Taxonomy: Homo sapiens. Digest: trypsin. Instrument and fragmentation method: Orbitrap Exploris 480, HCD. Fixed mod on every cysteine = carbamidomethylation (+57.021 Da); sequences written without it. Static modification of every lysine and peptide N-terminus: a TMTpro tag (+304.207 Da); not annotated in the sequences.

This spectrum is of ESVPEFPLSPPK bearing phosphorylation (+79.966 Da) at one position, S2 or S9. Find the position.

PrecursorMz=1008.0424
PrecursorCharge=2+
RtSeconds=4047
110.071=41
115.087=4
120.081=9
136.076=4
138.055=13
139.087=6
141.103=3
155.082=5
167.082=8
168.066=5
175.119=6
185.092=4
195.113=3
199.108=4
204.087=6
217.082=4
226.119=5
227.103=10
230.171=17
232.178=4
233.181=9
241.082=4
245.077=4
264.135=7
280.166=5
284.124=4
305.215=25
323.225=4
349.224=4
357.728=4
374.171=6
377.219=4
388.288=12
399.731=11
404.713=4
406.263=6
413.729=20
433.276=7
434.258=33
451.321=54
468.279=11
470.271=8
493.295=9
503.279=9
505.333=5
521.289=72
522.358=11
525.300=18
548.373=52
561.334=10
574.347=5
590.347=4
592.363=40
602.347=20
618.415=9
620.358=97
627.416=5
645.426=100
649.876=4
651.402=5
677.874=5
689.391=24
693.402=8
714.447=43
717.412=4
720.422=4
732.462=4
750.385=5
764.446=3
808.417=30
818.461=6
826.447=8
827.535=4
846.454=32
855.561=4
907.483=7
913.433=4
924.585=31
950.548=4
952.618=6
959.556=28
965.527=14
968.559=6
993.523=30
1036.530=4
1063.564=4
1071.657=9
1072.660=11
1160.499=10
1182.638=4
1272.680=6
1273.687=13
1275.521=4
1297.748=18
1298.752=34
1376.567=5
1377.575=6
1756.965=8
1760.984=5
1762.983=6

Looking at b_2 at 521.289, b_3 at 620.358 and b_5 at 846.454, the match is with S9, not with S2. S9 is the site: ESVPEFPLS[Phospho]PPK.

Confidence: 0.99
Matched peaks: {"imm(F)": 120.081, "internal-PP": 195.113, "internal-PE-CO": 199.108, "internal-PE": 227.103, "cleaved tag": 305.215, "internal-PEF": 374.171, "a_1": 406.263, "b_1": 434.258, "y_1": 451.321, "a_2": 493.295, "b_2-H2O": 503.279, "b_2": 521.289, "y_2": 548.373, "a_3": 592.363, "b_3-H2O": 602.347, "b_3": 620.358, "y_3-H2O": 627.416, "y_3": 645.426, "y_4-H3PO4": 714.447, "b_4": 717.412, "a_5": 818.461, "y_5-H3PO4": 827.535, "b_5": 846.454, "y_6-H3PO4": 924.585, "a_6": 965.527, "b_6": 993.523, "y_7-H3PO4": 1071.657, "y_7-H3PO4+i": 1072.660, "b_9-H3PO4": 1272.680, "y_9-H3PO4": 1297.748}